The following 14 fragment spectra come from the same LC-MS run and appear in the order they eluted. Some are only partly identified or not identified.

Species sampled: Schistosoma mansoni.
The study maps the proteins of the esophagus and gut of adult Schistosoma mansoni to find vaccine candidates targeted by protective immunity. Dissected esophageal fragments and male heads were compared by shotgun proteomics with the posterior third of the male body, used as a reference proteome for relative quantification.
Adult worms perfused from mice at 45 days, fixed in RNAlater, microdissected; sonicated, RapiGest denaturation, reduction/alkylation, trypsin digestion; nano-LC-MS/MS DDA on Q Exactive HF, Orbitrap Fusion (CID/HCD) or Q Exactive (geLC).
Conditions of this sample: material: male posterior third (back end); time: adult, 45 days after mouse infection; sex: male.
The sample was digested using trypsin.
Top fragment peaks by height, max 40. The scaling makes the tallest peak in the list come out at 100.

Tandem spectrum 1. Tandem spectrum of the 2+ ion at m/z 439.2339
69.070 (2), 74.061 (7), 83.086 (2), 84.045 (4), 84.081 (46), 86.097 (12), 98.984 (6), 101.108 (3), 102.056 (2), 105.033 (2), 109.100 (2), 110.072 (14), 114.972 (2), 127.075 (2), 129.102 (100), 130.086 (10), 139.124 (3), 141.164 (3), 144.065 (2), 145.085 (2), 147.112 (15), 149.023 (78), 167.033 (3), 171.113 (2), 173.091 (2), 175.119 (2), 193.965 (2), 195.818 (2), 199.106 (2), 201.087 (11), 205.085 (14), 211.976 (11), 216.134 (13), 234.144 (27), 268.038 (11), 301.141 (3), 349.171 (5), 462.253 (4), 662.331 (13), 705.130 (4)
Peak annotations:
y1 +K: 147.112
y2 +S: 234.144
y3 +D: 349.171
y4 +L: 462.253
y6 +AE: 662.331
b2 +SK: 216.134
y1-H2O: 129.102
y1-NH3: 130.086
b2-NH3: 199.106
immonium E-H2O: 84.045
immonium K-NH3: 84.081
immonium L/I: 86.097
immonium K: 101.108
immonium E: 102.056
Candidates:
1) SKAELDSK - highly likely
PTMs: none | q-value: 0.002 | Protein match: LTD domain-containing protein (A0A5K4FFR4)

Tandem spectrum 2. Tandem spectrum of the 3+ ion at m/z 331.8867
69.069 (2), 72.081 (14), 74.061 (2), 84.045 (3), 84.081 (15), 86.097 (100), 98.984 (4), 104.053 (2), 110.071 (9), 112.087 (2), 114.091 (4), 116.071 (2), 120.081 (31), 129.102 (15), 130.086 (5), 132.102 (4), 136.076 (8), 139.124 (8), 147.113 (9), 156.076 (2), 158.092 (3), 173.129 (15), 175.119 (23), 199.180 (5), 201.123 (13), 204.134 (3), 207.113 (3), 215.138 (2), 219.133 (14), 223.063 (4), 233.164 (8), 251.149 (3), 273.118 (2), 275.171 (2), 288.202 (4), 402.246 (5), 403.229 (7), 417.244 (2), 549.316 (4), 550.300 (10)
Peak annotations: -
Candidates: no confident match

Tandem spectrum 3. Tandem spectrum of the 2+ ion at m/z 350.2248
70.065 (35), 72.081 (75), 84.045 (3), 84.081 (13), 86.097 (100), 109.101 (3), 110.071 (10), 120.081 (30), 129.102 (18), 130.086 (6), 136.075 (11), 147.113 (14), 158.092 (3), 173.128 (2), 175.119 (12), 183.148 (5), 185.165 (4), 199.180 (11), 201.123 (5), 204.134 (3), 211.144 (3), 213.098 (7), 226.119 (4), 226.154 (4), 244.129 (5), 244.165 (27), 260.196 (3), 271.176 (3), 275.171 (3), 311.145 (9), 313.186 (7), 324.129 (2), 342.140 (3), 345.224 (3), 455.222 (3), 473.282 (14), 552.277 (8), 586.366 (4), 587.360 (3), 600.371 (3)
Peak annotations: -
Candidates: no reliable match

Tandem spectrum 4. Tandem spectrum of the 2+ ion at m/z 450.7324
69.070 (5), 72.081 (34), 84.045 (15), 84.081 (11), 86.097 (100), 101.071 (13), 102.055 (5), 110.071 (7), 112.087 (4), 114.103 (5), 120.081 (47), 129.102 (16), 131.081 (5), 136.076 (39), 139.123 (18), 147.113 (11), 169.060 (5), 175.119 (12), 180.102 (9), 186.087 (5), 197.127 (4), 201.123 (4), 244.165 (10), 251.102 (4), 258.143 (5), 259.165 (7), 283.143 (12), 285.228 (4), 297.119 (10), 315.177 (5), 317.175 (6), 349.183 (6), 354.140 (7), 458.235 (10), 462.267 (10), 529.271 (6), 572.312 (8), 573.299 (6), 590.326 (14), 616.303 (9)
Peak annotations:
y1 +R: 175.119
y3 +SS: 349.183
y4 +L: 462.267
y5 +Q: 590.326
y5-H2O: 572.312
y5-NH3: 573.299
a2: 283.143
int(LS): 201.123
immonium Q-NH3: 84.045
immonium L/I: 86.097
immonium Q: 101.071
immonium R-NH3: 112.087
immonium F: 120.081
immonium Y: 136.076
Candidates:
1) FYQLSSR - more likely than not

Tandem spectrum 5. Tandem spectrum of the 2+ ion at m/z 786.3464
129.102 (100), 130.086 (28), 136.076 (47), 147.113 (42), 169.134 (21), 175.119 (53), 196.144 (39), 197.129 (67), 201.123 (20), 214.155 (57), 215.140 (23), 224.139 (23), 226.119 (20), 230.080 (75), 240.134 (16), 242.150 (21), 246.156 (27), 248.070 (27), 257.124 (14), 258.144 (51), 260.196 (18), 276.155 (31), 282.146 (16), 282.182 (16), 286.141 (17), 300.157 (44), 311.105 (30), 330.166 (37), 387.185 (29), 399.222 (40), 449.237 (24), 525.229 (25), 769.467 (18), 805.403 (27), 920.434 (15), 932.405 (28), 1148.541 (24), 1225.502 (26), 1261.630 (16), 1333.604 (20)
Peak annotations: -
Candidates: unknown

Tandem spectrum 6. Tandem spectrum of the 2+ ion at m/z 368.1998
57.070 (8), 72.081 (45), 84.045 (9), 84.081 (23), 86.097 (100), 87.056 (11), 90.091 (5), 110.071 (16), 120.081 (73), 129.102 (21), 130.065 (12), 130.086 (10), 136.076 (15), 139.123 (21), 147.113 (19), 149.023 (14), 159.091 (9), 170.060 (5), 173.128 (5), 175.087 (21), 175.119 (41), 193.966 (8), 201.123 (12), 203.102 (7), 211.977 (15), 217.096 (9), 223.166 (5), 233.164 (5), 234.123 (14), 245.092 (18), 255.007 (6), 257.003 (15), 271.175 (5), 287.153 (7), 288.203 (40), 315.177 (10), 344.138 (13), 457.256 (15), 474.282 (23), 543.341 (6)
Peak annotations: -
Candidates: unassigned

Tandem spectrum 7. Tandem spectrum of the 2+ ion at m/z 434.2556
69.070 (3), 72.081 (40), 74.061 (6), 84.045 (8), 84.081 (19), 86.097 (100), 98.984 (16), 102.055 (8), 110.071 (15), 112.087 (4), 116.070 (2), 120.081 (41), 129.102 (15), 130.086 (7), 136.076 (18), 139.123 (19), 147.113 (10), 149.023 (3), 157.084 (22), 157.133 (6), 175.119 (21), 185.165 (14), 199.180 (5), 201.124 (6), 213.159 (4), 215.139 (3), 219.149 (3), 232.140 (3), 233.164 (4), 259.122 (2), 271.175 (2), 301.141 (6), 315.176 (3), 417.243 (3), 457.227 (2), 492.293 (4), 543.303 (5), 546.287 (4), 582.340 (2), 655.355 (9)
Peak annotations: -
Candidates: unidentified

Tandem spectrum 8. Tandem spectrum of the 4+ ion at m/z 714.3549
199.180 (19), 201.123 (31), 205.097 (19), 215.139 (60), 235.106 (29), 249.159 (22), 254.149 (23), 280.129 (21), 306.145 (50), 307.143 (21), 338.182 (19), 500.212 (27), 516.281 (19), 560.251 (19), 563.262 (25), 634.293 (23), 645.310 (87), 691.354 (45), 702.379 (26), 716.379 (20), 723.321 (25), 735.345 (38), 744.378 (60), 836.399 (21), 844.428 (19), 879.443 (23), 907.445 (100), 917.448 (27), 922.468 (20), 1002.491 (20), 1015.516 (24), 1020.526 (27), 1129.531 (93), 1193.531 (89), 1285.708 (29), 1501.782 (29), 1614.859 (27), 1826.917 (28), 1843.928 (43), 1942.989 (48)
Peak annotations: -
Candidates: no reliable match

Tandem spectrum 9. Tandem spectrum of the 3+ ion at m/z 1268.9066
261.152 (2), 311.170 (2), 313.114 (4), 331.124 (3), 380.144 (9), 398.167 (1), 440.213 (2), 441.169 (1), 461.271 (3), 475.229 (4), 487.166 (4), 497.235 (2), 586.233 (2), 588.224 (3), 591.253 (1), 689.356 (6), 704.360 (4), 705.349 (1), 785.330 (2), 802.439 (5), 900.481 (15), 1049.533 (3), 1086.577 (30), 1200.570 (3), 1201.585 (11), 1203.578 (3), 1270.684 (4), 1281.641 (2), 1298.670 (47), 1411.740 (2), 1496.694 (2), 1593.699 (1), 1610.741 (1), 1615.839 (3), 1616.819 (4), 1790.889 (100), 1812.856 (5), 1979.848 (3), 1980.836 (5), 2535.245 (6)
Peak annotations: -
Candidates: unassigned

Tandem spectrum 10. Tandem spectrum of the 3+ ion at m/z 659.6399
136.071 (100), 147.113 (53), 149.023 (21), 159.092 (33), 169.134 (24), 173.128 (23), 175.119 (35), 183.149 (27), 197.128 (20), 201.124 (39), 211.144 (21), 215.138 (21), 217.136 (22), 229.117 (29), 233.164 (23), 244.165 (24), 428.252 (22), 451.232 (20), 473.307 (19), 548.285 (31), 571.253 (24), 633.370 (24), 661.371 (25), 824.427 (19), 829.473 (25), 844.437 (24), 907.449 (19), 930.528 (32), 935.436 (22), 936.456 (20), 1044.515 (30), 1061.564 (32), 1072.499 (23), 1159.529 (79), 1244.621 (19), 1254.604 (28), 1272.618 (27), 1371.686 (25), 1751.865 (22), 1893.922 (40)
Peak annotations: -
Candidates: unknown

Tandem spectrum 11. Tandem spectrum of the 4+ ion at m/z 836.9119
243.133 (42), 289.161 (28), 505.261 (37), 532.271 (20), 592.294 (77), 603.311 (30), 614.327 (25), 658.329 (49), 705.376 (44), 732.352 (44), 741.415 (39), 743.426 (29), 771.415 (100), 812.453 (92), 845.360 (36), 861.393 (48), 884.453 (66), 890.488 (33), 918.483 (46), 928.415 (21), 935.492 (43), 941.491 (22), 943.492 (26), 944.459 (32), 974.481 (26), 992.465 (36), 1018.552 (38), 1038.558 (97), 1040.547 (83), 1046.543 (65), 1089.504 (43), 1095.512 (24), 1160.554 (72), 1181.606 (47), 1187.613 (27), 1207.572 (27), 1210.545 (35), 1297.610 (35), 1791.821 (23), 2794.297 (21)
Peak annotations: -
Candidates: no peptide assigned
A peptide near this m/z would explain some peaks: AESSDVANAVLDGADC(cam)VMLSGETAK [z=3] - y5 505.261, y6 592.294, y7 705.376, b9 845.360, y9 935.492, y10 1095.512, y11 1210.545

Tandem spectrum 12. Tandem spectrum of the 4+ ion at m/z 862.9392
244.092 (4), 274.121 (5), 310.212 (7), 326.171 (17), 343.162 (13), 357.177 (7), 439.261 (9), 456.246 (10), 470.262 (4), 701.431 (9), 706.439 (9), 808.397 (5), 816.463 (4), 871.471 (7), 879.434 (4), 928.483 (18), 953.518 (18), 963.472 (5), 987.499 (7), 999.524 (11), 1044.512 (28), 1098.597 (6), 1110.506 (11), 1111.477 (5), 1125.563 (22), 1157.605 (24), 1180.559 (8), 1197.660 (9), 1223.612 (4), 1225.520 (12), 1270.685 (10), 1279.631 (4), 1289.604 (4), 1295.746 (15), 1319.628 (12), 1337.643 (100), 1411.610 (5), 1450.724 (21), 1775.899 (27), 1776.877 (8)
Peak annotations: -
Candidates: no confident match

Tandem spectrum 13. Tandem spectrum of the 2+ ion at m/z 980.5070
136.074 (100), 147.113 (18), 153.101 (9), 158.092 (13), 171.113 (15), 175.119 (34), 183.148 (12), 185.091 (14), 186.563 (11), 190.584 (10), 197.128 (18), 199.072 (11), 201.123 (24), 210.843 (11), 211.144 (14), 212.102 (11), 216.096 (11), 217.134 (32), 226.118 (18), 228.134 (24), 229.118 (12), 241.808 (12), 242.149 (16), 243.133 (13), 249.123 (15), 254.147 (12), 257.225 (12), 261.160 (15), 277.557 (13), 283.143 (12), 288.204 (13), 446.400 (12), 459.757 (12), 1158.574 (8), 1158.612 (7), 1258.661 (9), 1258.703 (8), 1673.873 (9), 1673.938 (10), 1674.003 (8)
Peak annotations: -
Candidates: no reliable match

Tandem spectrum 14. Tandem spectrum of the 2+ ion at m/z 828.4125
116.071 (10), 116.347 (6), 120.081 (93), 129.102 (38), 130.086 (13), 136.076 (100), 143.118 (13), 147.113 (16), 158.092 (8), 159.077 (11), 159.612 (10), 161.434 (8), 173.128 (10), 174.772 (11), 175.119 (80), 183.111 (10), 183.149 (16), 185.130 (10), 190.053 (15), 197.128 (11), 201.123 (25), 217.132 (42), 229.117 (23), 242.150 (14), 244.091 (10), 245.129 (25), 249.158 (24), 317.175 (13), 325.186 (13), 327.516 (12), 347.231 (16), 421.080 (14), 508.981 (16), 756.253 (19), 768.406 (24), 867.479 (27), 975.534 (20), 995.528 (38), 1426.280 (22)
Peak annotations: -
Candidates: no reliable match